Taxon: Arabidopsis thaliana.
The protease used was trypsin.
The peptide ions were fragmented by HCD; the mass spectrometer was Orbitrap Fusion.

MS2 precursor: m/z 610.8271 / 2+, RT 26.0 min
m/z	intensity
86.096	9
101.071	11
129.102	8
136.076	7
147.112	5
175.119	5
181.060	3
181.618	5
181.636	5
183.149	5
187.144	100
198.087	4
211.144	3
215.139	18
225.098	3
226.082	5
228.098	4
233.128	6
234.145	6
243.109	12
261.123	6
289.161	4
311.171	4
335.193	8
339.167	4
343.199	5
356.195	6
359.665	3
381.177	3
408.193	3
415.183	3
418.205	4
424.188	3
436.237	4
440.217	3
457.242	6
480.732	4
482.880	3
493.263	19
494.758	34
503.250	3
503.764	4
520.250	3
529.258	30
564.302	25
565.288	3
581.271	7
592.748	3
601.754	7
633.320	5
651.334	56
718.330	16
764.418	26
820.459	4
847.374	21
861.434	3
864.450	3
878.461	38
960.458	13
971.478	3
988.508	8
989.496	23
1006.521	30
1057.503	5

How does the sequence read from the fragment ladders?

The precursor is at m/z 610.8271, its charge is 2+, and its neutral mass is 1219.640 Da.

y series, C-terminal end first, starting from the mass of water plus a proton (19.018):
y1 147.112: +128.094 = K
y2 234.145: +87.033 = S
y3 335.193: +101.048 = T
y4 436.237: +101.044 = T
y5 493.263: +57.026 = G
y6 564.302: +71.039 = A
y7 651.334: +87.032 = S
y8 764.418: +113.084 = L/I
y9 878.461: +114.043 = N
y10 1006.521: +128.060 = Q
MH+ minus the last y ion: 214.13 = maybe L/I + T; order not shown

From a start of one proton (1.007), the b ions read from the N-terminal end:
b2 215.139: +214.132 = maybe L/I + T; order not shown
b3 343.199: +128.060 = Q
b4 457.242: +114.043 = N

Sequence with mass gaps: [214.132]QNLSAGTTSK. Read L as L or I.

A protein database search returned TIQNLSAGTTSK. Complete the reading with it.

214.132 = TI (calculated 214.132)
Its calculated mass is 1219.641 Da, and the precursor gives 1219.640.

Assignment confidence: 99%
Annotated peaks: 187.144 a2; 651.334 y7; 878.461 y9; 494.758 y10-H2O 2+; 1006.521 y10; 764.418 y8; 564.302 y6; 989.496 y10-NH3; 493.263 y5; 215.139 b2; 243.109 int(QN); 101.071 imm Q; 86.096 imm L/I; 335.193 y3; 129.102 y1-H2O; 988.508 y10-H2O; 457.242 b4; 356.195 int(IQN); 234.145 y2; 147.112 y1; 343.199 b3; 633.320 y7-H2O; 436.237 y4; 503.764 y10 2+; 440.217 b4-NH3; 861.434 y9-NH3